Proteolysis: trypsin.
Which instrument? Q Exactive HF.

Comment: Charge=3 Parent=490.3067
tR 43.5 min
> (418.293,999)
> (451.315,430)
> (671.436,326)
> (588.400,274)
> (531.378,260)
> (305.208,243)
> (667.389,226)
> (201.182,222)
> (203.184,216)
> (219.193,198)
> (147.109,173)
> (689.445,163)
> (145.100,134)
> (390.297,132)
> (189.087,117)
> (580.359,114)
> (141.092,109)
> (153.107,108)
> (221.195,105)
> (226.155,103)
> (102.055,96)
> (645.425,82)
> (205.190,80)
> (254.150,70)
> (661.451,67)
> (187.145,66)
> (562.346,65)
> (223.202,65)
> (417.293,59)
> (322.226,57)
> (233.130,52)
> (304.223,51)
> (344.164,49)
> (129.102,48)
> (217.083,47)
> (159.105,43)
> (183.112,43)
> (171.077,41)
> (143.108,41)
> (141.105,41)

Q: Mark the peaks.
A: 418.293 is b1, 451.315 is y1, 671.436 is b4-H2O, 588.400 is b3, 531.378 is b2, 305.208 is cleaved tag, 667.389 is y3, 689.445 is b4, 390.297 is a1, 189.087 is SE-CO internal, 580.359 is y2, 102.055 is immonium E, 661.451 is a4, 562.346 is y2-H2O, 217.083 is SE internal

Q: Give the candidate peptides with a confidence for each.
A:
1. (+304.21)-LIGTLSEK(+304.21) (99%)

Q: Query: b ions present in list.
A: b1, b2, b3 and b4.

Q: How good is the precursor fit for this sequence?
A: With a calculated m/z of 490.3113, the error comes to -9.5 ppm.

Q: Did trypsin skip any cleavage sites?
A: None present.